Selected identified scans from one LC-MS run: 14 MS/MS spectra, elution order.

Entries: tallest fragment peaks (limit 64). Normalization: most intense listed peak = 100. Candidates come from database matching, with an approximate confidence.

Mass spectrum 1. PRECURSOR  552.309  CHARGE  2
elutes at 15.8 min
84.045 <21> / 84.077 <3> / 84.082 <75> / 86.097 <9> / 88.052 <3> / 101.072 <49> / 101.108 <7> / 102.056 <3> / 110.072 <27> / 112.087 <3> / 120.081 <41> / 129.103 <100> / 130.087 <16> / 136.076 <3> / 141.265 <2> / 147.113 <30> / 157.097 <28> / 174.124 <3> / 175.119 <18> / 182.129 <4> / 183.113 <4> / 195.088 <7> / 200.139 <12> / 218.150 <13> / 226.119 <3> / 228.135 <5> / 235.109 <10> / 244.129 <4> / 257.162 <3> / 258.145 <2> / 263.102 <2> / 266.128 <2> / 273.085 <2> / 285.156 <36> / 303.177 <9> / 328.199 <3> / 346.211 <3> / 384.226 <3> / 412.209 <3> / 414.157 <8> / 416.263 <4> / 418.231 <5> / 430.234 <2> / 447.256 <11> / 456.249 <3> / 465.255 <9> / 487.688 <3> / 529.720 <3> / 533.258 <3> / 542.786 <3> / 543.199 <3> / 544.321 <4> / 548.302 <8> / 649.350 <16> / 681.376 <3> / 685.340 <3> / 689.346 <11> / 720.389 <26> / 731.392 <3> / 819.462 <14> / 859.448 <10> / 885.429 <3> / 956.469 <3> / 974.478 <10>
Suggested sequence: GVQVATTTQAK
Confidence: very strong, 99%
Not ruled out: nothing close
Theoretical neutral mass: 1102.5982 Da | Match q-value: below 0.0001 | Observed mass: 1102.603 Da | Order not shown by the fragments: G1-V2
Fragment ions: y1 at 147.113 | y2 at 218.150 | y3 at 346.211 | y4 at 447.256 | y5 at 548.302 | y6 at 649.350 | y7 at 720.389 | y8 at 819.462 | b2 at 157.097 | b3 at 285.156 | b4 at 384.226 | y1-NH3 at 130.087 | y2-H2O at 200.139 | y3-H2O at 328.199 | y4-NH3 at 430.234 | y9-H2O++ at 465.255 | a2 at 129.103 | a3 at 257.162 | VQ internal at 228.135 | imm Q-NH3 at 84.045 | imm K-NH3 at 84.082 | imm Q at 101.072 | imm K at 101.108

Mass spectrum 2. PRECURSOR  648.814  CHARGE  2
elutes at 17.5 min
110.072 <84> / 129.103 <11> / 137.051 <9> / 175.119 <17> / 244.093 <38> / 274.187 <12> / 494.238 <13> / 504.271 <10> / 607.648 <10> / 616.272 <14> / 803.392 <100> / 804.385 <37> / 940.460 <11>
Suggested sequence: DGAIHPSDTEVR
Confidence: very strong, 99%
Not ruled out: nothing close
Theoretical neutral mass: 1295.6106 Da | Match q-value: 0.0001 | Observed mass: 1295.613 Da | Order not shown by the fragments: D1-A3, P6-D8, T9-E10
Fragment ions: y1 at 175.119 | y2 at 274.187 | y4 at 504.271 | y7 at 803.392 | y8 at 940.460 | b3 at 244.093 | b5 at 494.238 | imm H at 110.072

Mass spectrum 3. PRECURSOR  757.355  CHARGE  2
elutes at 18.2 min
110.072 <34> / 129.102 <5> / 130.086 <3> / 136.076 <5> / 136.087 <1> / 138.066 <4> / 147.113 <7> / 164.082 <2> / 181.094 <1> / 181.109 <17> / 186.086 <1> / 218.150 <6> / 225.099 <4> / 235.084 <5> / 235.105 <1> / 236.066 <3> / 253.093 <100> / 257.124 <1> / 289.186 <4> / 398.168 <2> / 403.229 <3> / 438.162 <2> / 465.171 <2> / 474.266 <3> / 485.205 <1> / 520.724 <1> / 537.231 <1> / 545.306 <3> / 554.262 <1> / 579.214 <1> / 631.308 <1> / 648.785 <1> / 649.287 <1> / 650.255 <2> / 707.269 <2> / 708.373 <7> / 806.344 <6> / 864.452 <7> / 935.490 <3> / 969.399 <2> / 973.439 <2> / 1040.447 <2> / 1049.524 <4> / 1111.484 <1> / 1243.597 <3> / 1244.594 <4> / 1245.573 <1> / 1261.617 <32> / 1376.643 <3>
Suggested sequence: HDPDNAGVYAANAAK
Confidence: very strong, 99%
Not ruled out: nothing close
Theoretical neutral mass: 1512.6957 Da | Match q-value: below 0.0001 | Observed mass: 1512.695 Da | Order not shown by the fragments: P3-D4
Fragment ions: y1 at 147.113 | y2 at 218.150 | y3 at 289.186 | y4 at 403.229 | y5 at 474.266 | y6 at 545.306 | y7 at 708.373 | y9 at 864.452 | y10 at 935.490 | y11 at 1049.524 | y13 at 1261.617 | y13++ at 631.308 | y14 at 1376.643 | b2 at 253.093 | b4 at 465.171 | b5 at 579.214 | b6 at 650.255 | b7 at 707.269 | b8 at 806.344 | b9 at 969.399 | b9++ at 485.205 | b10 at 1040.447 | b10++ at 520.724 | b11 at 1111.484 | b13++ at 648.785 | y1-H2O at 129.102 | y1-NH3 at 130.086 | y13-H2O at 1243.597 | y13-NH3 at 1244.594 | b2-H2O at 235.084 | a2 at 225.099 | NA internal at 186.086 | AAN internal at 257.124 | PDNA internal at 398.168 | imm H at 110.072 | imm Y at 136.076 | b13++ isotope at 649.287

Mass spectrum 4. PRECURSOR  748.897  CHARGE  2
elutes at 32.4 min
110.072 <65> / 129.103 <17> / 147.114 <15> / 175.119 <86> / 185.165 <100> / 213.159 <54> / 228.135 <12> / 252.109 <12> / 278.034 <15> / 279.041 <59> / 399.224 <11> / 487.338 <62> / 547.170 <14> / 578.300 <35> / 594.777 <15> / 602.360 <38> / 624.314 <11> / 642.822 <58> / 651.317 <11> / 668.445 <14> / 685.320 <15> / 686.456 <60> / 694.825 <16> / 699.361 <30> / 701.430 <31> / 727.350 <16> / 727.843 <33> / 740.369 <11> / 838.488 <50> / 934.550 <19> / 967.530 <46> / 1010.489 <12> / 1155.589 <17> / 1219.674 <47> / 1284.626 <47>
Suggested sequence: VIEGMEHVDKIAR
Confidence: very strong, 99%
Not ruled out: nothing close
Theoretical neutral mass: 1495.7817 Da | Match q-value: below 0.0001 | Observed mass: 1495.779 Da | Order not shown by the fragments: K10-A12
Fragment ions: y1 at 175.119 | y4 at 487.338 | y5 at 602.360 | y6 at 701.430 | y7 at 838.488 | y8 at 967.530 | y10 at 1155.589 | y10++ at 578.300 | y11 at 1284.626 | y11++ at 642.822 | y12++ at 699.361 | b2 at 213.159 | b4 at 399.224 | a2 at 185.165 | imm H at 110.072

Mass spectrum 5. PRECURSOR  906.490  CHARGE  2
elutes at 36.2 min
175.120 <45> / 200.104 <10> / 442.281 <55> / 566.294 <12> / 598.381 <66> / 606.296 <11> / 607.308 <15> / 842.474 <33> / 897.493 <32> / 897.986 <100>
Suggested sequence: QAVANVQLSTSDRPVAR
Confidence: strong, 90%
Not ruled out: nothing close
Theoretical neutral mass: 1810.9650 Da | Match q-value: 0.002 | Observed mass: 1810.965 Da | Order not shown by the fragments: Q1-A2, V3-D12, P14-A16
Fragment ions: y1 at 175.120 | y4 at 442.281 | y5 at 598.381 | b2 at 200.104 | b6-NH3 at 566.294 | prec-H2O++ at 897.493 | prec-NH3++ at 897.986

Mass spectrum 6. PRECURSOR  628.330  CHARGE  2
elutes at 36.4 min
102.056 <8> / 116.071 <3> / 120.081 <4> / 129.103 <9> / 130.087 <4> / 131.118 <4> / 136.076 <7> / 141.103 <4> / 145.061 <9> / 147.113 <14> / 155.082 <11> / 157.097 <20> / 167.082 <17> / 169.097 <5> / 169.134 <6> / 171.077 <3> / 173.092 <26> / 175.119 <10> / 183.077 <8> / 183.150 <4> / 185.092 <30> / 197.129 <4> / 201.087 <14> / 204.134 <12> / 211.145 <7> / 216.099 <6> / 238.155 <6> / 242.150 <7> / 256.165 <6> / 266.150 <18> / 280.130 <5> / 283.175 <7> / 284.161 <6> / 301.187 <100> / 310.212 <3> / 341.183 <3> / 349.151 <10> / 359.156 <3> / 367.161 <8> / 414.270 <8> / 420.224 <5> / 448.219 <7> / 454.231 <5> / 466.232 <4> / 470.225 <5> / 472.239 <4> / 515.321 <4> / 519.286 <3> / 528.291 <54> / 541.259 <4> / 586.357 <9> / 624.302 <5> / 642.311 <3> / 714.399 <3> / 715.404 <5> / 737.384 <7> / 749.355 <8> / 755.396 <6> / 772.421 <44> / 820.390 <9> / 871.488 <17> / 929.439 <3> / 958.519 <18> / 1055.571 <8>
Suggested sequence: EAPSVGEATLPGK
Confidence: very strong, 99%
Not ruled out: nothing close
Theoretical neutral mass: 1254.6456 Da | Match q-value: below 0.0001 | Observed mass: 1254.645 Da | Order not shown by the fragments: E1-A2
Fragment ions: y1 at 147.113 | y2 at 204.134 | y3 at 301.187 | y4 at 414.270 | y5 at 515.321 | y6 at 586.357 | y7 at 715.404 | y8 at 772.421 | y9 at 871.488 | y10 at 958.519 | y11 at 1055.571 | y11++ at 528.291 | b2 at 201.087 | b6 at 541.259 | y1-H2O at 129.103 | y1-NH3 at 130.087 | y3-H2O at 283.175 | y3-NH3 at 284.161 | y8-NH3 at 755.396 | y11-H2O++ at 519.286 | b2-H2O at 183.077 | b3-H2O at 280.130 | b4-H2O at 367.161 | b5-H2O at 466.232 | a1 at 102.056 | a2 at 173.092 | AP-CO internal at 141.103 | PG internal at 155.082 | VG internal at 157.097 | PS-H2O internal at 167.082 | AP internal at 169.097 | LP-CO internal at 183.150 | PS internal at 185.092 | LP internal at 211.145 | PSVG internal at 341.183 | GEAT internal at 359.156 | PSVGE internal at 470.225

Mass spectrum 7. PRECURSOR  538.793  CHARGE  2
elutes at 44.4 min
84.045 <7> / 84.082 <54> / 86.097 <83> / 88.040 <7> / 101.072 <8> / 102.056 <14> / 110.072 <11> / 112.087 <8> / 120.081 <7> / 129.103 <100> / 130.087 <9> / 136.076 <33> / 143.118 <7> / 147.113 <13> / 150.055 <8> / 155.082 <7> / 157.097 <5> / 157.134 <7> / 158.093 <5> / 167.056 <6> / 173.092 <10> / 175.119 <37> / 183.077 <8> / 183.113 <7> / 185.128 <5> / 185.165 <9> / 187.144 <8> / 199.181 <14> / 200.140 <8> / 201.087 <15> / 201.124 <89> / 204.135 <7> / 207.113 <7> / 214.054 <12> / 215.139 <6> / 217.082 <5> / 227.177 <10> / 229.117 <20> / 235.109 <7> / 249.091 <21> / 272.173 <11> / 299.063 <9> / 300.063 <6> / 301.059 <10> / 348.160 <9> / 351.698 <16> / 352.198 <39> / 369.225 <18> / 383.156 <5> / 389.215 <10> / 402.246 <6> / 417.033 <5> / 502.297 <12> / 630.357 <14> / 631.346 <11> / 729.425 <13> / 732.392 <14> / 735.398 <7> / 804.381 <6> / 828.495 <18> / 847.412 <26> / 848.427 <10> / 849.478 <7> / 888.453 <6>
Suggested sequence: TM[+15.9949]VVVEGVAR
Confidence: strong, 90%
Not ruled out: nothing close
Theoretical neutral mass: 1075.5696 Da | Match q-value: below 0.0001 | Observed mass: 1075.571 Da | Order not shown by the fragments: T1-M2, V5-E6, G7-A9
Fragment ions: y1 at 175.119 | y4 at 402.246 | y6 at 630.357 | y7 at 729.425 | y8 at 828.495 | b2 at 249.091 | b3 at 348.160 | y1-NH3 at 158.093 | imm E-H2O at 84.045 | imm E at 102.056 | imm R-NH3 at 112.087

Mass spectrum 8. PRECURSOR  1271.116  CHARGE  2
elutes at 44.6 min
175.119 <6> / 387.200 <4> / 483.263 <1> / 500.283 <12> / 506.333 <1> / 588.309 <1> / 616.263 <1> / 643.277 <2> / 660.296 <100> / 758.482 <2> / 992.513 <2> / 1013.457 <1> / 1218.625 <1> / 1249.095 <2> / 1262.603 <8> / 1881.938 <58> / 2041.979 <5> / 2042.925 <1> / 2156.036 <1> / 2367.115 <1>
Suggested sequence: RTEGTDPQQPAAAPETYVEPVER
Confidence: strong, 90%
Not ruled out: nothing close
Theoretical neutral mass: 2540.2143 Da | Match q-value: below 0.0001 | Observed mass: 2540.217 Da | Order not shown by the fragments: R1-E3, G4-D6, P7-E15, T16-E19, P20-E22
Fragment ions: y1 at 175.119 | y4 at 500.283 | y8 at 992.513 | y17 at 1881.938 | b3 at 387.200 | b6 at 660.296 | b22 at 2367.115 | prec-NH3++ at 1262.603

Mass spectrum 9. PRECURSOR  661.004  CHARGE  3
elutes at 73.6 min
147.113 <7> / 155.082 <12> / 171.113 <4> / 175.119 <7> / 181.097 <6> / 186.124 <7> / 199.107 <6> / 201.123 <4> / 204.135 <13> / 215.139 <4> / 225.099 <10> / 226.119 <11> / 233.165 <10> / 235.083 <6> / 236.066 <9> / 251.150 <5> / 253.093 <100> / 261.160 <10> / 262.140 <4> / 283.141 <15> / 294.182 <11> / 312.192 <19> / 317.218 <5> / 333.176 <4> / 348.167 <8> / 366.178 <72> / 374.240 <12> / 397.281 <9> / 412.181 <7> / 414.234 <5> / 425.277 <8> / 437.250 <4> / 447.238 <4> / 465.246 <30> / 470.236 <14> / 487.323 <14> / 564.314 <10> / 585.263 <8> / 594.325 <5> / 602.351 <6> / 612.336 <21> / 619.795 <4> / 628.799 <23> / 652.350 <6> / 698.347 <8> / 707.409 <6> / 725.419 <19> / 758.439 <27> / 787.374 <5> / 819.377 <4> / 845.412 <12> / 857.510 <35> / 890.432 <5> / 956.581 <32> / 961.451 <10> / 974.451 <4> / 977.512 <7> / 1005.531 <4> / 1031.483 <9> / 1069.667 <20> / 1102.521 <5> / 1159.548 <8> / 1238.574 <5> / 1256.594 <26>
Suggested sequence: DGKPTLIPGAGEFLDHADK
Confidence: very strong, 99%
Not ruled out: nothing close
Theoretical neutral mass: 1979.9953 Da | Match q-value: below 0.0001 | Observed mass: 1979.990 Da | Order not shown by the fragments: D1-L6
Fragment ions: y1 at 147.113 | y2 at 262.140 | y3 at 333.176 | y4 at 470.236 | y5 at 585.263 | y6 at 698.347 | y7 at 845.412 | y8 at 974.451 | y9 at 1031.483 | y10 at 1102.521 | y11 at 1159.548 | y12 at 1256.594 | y12++ at 628.799 | b6 at 612.336 | b7 at 725.419 | y12-H2O at 1238.574 | y12-H2O++ at 619.795 | b3-H2O at 283.141 | b6-H2O at 594.325 | b7-H2O at 707.409 | PGA internal at 226.119 | PTL-H2O internal at 294.182 | PTL internal at 312.192 | LDH internal at 366.178 | PGAGE internal at 412.181 | PTLI internal at 425.277

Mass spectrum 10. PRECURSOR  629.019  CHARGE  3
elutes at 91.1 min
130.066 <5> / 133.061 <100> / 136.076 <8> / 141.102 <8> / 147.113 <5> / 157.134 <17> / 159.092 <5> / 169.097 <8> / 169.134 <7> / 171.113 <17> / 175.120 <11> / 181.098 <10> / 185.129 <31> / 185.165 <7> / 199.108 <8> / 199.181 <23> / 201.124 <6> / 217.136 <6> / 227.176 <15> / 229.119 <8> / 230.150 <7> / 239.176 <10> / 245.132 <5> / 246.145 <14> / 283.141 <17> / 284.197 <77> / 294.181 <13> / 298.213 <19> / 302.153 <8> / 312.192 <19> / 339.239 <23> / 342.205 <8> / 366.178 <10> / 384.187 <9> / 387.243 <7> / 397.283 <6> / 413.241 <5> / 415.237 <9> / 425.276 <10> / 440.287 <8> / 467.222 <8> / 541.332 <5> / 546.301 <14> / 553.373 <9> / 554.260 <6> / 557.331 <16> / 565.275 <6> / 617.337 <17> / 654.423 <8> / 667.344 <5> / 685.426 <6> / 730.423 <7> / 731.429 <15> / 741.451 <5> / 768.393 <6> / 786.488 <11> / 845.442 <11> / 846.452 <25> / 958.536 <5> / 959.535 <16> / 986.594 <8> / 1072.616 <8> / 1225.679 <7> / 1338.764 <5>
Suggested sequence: LGLMPANTTSLTKPTLIN
Confidence: strong, 90%
Not ruled out: nothing close
Theoretical neutral mass: 1884.0390 Da | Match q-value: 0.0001 | Observed mass: 1884.035 Da | Order not shown by the fragments: L1-G2, P5-T9, S10-T12, P14-L16
Fragment ions: y1 at 133.061 | y2 at 246.145 | y5 at 557.331 | y6 at 685.426 | y9 at 986.594 | b2 at 171.113 | b3 at 284.197 | b4 at 415.237 | y2-NH3 at 229.119 | y3-NH3 at 342.205 | a4 at 387.243 | PAN internal at 283.141 | PTL-H2O internal at 294.181 | GLM internal at 302.153 | PTL internal at 312.192 | PANT internal at 384.187 | PTLI internal at 425.276 | LTKP internal at 440.287

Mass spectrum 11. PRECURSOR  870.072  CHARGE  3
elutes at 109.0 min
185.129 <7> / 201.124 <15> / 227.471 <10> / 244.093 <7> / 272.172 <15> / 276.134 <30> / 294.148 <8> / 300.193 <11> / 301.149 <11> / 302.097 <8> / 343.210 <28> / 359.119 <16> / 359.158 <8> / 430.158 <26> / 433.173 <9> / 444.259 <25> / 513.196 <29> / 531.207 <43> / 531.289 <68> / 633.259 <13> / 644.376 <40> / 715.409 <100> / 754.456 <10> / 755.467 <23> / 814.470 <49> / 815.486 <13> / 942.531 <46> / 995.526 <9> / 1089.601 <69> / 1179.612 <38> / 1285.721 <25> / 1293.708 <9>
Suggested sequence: DDAGATPFDGTDC[+57.0215]PVFQVALSTAPR
Confidence: very strong, 99%
Not ruled out: nothing close
Theoretical neutral mass: 2607.1911 Da | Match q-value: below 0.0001 | Observed mass: 2607.194 Da | Order not shown by the fragments: D1-A3, P7-C13, P14-V15, P24-R25
Fragment ions: y2 at 272.172 | y3 at 343.210 | y4 at 444.259 | y5 at 531.289 | y6 at 644.376 | y7 at 715.409 | y8 at 814.470 | y9 at 942.531 | y10 at 1089.601 | y12 at 1285.721 | b3 at 302.097 | b4 at 359.119 | b5 at 430.158 | b6 at 531.207 | b6-H2O at 513.196 | AL internal at 185.129 | LS internal at 201.124 | DAG internal at 244.093 | FQ internal at 276.134 | AGAT internal at 301.149

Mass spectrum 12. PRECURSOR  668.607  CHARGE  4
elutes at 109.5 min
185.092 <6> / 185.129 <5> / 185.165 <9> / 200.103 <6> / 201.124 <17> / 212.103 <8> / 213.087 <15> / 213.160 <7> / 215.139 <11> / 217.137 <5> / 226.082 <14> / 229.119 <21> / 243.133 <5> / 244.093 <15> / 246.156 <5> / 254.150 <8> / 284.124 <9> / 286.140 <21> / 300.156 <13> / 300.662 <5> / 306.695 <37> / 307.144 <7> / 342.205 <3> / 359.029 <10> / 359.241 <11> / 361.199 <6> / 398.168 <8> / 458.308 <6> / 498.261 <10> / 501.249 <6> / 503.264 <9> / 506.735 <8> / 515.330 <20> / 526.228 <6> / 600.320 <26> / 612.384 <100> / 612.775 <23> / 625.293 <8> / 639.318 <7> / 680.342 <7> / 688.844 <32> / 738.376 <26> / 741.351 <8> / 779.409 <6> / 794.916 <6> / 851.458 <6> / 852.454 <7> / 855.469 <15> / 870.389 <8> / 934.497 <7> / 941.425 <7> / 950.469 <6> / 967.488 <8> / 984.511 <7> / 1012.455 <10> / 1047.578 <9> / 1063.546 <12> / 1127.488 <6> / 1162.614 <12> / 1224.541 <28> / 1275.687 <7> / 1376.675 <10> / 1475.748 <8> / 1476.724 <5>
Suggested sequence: DPNAQVIESHTLAVLVENEPGVLAR
Confidence: very strong, 99%
Not ruled out: nothing close
Theoretical neutral mass: 2670.3977 Da | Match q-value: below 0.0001 | Observed mass: 2670.399 Da | Order not shown by the fragments: D1-P2, N3-A4, E8-A13, N18-E19, A24-R25
Fragment ions: y2 at 246.156 | y3 at 359.241 | y4 at 458.308 | y5 at 515.330 | y6 at 612.384 | y6++ at 306.695 | y8 at 855.469 | y9 at 984.511 | b2 at 213.087 | b4 at 398.168 | b5 at 526.228 | b6 at 625.293 | b7 at 738.376 | b13 at 1376.675 | b13++ at 688.844 | b14 at 1475.748 | b15++ at 794.916 | y9-NH3 at 967.488 | a2 at 185.092 | LA internal at 185.129 | VI-CO internal at 185.165 | AQ internal at 200.103 | VE-CO internal at 201.124 | PN internal at 212.103 | VI internal at 213.160 | TL internal at 215.139 | EN-H2O internal at 226.082 | VE internal at 229.119 | IE internal at 243.133 | EN internal at 244.093 | PGV internal at 254.150 | EPG internal at 284.124 | VIE internal at 342.205

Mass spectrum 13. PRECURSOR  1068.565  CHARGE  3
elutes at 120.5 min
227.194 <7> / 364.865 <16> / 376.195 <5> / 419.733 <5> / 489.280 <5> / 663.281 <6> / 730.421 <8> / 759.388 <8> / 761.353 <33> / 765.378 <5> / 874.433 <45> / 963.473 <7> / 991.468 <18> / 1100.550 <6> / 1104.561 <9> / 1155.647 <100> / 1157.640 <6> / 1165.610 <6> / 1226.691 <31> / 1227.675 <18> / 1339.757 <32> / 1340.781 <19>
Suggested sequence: LVM[+15.9949]ESGGAIPEPEDGGPLVIAPAGTVAGLISGGR
Confidence: strong, 90%
Not ruled out: nothing close
Theoretical neutral mass: 3202.6544 Da | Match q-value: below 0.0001 | Observed mass: 3202.673 Da | Order not shown by the fragments: L1-A8, P10-V19, P22-V26, A27-L29, S31-R34
Fragment ions: y4 at 376.195 | y5 at 489.280 | y8 at 730.421 | y13 at 1155.647 | y14 at 1226.691 | y15 at 1339.757 | y25++ at 1165.610 | b8 at 761.353 | b9 at 874.433

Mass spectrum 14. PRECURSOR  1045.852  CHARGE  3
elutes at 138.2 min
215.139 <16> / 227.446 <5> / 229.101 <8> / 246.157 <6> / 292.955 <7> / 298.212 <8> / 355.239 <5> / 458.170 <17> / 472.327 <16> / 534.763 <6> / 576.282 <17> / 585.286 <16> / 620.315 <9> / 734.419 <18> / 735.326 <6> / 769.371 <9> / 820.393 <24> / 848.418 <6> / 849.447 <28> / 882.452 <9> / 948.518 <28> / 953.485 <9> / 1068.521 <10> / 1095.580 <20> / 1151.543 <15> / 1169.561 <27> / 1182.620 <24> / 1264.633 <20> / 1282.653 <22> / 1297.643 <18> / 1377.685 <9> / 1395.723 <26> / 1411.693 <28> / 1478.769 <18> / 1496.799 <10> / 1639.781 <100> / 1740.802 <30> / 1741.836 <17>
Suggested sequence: LSQMAHTLADTLITPMNDSFVDFDLLAR
Confidence: very strong, 99%
Not ruled out: nothing close
Theoretical neutral mass: 3134.5417 Da | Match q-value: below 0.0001 | Observed mass: 3134.534 Da | Order not shown by the fragments: L1-T7, P15-M16, F23-D24, A27-R28
Fragment ions: y2 at 246.157 | y4 at 472.327 | y6 at 734.419 | y7 at 849.447 | y8 at 948.518 | y9 at 1095.580 | y10 at 1182.620 | y11 at 1297.643 | y12 at 1411.693 | y14 at 1639.781 | y14++ at 820.393 | y15 at 1740.802 | b7 at 769.371 | b8 at 882.452 | b9 at 953.485 | b10 at 1068.521 | b10++ at 534.763 | b11 at 1169.561 | b11++ at 585.286 | b12 at 1282.653 | b13 at 1395.723 | b14 at 1496.799 | b11-H2O at 1151.543 | b11-H2O++ at 576.282 | b12-H2O at 1264.633 | b14-H2O at 1478.769 | TL internal at 215.139 | PM internal at 229.101 | LLA internal at 298.212 | PMND internal at 458.170

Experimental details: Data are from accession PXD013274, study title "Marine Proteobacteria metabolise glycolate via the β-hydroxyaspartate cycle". The analysed material came from Paracoccus denitrificans PD1222. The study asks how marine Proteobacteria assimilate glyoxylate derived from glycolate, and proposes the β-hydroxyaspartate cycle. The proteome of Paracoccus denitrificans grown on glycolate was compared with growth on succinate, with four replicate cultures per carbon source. Sample conditions: strain: PD1222; material: cells; time: mid-exponential phase; extract: SDS lysate, tryptic peptides (SP3). The protein sample was treated with trypsin for digestion. Run on Q Exactive.